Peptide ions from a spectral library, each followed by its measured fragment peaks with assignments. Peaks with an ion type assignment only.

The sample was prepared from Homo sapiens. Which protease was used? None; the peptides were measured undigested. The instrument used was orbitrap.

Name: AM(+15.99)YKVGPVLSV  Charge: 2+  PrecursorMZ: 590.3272
<peaks>
86.097; 100 imm. L/I
205.119; 49 y2
862.450; 26 b8
136.076; 26 imm. Y
201.124; 18 internal-LS
219.081; 17 b2
118.087; 13 y1
84.081; 12 imm. K-NH3
382.199; 10 b7^2+
292.167; 9 internal-YK
197.130; 9 internal-PV
173.129; 8 internal-LS-CO
961.568; 8 y9
187.108; 8 y2-H2O
353.218; 7 internal-VGPV
609.307; 7 b5
911.532; 7 b9-CH4SO
545.312; 7 b5-CH4SO
</peaks>
How sure: very high, 99%

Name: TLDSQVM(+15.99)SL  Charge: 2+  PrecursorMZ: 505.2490
<peaks>
187.145; 100 a2
86.097; 57 imm. L/I
219.135; 37 y2
72.082; 25 imm. V
132.102; 25 y1
215.140; 20 b2
101.072; 18 imm. Q
348.158; 14 y3-H2O
331.125; 12 internal-DSQ
201.124; 12 y2-H2O
545.259; 11 b5
644.332; 10 b6
235.076; 9 internal-M(+15.99)S
247.112; 8 internal-VM(+15.99)
84.045; 8 imm. Q-NH3
430.194; 8 internal-DSQV
366.173; 8 y3
527.246; 8 b5-H2O
313.115; 7 internal-DSQ-H2O
216.098; 7 internal-SQ
330.169; 7 b3
626.313; 6 b6-H2O
</peaks>
How sure: very high, 99%

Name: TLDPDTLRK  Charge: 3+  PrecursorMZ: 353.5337
<peaks>
84.082; 100 imm. K-NH3
729.425; 66 y6
129.103; 59 y1-H2O
86.097; 44 imm. L/I
187.145; 43 a2
632.376; 24 y5
517.348; 16 y4
74.059; 13 y1^2+
356.212; 11 y6-H2O^2+
614.368; 5 y5-H2O
416.299; 5 y3
215.140; 4 b2
422.732; 4 y7^2+
</peaks>
How sure: very high, 99%

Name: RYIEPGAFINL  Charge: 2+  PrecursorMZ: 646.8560
<peaks>
934.480; 100 b8
787.412; 89 b7
120.081; 71 imm. F
1019.572; 55 a9
906.488; 35 a8
246.146; 29 y2
1047.562; 29 b9
562.299; 25 b4
229.119; 23 y2-NH3
136.076; 19 imm. Y
716.369; 18 b6
1161.610; 12 b10
228.135; 12 y2-H2O
132.102; 10 y1
226.118; 10 internal-PGA
394.210; 9 b7^2+
342.204; 8 y3-NH3
</peaks>
How sure: very high, 99%